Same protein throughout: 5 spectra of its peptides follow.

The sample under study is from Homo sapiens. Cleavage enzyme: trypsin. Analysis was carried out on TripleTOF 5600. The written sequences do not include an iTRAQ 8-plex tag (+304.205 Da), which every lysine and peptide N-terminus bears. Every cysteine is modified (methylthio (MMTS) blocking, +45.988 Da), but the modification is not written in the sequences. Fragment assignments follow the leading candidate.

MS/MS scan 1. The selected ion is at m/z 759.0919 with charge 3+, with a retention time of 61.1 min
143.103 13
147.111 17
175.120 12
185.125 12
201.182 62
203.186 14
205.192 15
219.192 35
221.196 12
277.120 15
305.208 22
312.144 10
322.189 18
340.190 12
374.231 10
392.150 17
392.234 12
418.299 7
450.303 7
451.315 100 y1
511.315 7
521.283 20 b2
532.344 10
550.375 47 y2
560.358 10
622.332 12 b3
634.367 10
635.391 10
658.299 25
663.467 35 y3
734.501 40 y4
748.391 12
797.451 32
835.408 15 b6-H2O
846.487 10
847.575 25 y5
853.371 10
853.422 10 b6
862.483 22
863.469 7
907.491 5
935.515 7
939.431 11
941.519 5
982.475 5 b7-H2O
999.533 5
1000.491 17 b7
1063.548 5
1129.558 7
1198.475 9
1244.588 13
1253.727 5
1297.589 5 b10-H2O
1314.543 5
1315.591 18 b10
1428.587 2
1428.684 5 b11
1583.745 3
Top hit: SETSGSFEDALLAIVK - 99%

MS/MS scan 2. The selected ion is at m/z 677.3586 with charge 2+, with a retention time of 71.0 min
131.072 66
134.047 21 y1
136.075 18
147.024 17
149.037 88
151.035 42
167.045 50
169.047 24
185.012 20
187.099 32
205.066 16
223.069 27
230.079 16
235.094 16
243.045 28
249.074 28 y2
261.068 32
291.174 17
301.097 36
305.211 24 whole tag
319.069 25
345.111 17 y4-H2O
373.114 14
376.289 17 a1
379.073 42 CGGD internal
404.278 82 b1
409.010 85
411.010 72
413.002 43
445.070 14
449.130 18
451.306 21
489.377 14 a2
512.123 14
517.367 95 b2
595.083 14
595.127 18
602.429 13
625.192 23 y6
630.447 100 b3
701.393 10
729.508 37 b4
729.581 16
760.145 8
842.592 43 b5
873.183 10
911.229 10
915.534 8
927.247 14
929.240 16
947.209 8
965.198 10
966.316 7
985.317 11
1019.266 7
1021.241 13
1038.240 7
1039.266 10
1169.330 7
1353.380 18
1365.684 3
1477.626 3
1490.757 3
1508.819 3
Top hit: VLLVLCGGDD - 99%

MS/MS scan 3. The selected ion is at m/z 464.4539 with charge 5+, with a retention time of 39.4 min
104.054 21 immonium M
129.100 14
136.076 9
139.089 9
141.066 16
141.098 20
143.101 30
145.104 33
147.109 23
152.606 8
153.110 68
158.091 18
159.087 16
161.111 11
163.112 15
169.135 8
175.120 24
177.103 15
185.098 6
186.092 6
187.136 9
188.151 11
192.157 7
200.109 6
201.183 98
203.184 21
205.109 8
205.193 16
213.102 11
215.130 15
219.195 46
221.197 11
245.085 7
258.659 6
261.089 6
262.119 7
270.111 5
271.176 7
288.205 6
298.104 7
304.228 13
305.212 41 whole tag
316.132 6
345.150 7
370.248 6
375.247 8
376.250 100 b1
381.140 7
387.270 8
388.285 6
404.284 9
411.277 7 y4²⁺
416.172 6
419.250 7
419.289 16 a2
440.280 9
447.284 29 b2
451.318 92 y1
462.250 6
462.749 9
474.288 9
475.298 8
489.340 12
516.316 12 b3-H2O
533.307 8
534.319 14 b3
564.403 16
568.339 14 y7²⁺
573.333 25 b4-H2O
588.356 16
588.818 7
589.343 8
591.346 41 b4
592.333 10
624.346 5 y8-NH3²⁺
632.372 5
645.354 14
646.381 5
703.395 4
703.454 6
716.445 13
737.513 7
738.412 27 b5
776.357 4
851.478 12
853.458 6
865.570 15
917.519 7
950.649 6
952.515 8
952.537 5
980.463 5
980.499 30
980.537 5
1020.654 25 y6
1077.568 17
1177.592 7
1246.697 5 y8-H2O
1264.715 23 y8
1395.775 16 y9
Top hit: AASGFNAMEDAQTLRK - 98%

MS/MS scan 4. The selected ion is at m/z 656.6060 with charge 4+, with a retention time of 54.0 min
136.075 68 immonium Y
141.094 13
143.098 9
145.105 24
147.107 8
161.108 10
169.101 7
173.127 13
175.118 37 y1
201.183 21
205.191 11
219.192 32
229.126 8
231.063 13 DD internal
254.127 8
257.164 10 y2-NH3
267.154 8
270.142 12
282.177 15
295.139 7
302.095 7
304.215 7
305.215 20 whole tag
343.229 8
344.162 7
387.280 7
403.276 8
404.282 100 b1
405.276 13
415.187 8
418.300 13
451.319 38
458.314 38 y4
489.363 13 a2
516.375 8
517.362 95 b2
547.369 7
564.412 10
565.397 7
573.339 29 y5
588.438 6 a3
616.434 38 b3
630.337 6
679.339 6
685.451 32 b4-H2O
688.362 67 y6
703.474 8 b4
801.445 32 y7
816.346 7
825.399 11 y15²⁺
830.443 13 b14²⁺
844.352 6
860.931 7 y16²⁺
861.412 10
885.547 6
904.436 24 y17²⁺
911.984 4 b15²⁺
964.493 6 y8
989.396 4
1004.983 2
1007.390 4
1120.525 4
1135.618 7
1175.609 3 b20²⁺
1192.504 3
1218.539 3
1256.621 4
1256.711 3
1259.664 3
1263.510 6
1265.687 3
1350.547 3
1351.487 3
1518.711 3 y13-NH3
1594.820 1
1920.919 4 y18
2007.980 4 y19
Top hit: VLVSLSAGGRDEGNYLDDALVR - 99%

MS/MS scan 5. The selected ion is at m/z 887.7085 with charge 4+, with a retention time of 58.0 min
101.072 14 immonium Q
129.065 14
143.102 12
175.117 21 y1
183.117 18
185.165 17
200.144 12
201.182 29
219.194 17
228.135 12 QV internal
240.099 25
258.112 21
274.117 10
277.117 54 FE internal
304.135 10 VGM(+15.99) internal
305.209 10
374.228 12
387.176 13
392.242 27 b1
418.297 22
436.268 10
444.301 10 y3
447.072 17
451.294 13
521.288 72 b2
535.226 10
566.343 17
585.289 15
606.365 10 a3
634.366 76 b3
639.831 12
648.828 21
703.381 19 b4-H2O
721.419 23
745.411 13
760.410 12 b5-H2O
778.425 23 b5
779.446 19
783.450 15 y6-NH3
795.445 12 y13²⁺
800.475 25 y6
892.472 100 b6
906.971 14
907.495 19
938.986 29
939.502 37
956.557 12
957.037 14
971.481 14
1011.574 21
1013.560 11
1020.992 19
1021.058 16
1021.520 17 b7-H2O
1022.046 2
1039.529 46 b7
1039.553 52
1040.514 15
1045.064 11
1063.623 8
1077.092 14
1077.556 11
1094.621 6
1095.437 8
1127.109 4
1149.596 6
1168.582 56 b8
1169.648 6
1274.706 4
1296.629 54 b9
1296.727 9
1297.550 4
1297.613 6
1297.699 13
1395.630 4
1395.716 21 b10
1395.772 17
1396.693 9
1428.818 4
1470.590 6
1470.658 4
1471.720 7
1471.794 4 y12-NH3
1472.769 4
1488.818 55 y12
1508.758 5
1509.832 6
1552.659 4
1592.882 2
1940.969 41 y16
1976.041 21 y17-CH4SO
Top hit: SELSGNFEQVIVGM(+15.99)M(+15.99)TPTVLYDVQELRR - 99%

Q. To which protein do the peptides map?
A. Annexin A4 (ANXA4, P09525).

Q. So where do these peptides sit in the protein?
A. AASGFNAMEDAQTLRK (10-25), SELSGNFEQVIVGMMTPTVLYDVQELRR (70-97), VLVSLSAGGRDEGNYLDDALVR (151-172), SETSGSFEDALLAIVK (226-241), VLLVLCGGDD (310-319).

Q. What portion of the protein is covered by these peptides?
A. Sequence coverage is 29% (92 of 319 residues).